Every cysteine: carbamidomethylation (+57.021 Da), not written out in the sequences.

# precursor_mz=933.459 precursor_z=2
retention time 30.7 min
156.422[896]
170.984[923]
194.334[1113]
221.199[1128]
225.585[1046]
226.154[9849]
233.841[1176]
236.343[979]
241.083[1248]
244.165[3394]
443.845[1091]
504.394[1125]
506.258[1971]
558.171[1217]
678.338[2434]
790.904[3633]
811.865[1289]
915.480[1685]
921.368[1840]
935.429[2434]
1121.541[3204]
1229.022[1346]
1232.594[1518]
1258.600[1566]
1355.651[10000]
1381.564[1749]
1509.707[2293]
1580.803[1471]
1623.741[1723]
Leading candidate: GPMPKPHSVSLNDTETR, 0.90
PTMs: none | Molecular formula: C78H128N24O27S | Calculated mass: 1864.9101 Da | Matched intensity: 49% | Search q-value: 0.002 | Species: Homo sapiens | Measured neutral mass: 1864.903 Da | Peptide ends: one end was not made by the enzyme | Order taken from the database: G1-M3, P4-K5, S8-D13, T14-R17
Annotation: 226.154 internal-PK; 506.258 y4; 790.904 y14²⁺; 1121.541 y10; 1258.600 y11; 1355.651 y12; 1580.803 y14

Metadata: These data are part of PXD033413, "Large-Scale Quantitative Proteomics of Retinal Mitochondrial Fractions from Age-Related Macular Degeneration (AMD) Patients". The sample was sourced from Homo sapiens. Conditions of this sample: material: retinal pigment epithelium, organelle-enriched fraction; clinical group: early AMD (Minnesota Grading System stage 2). Proteolysis was carried out with trypsin. Tandem mass spectra were obtained on Orbitrap Fusion Lumos.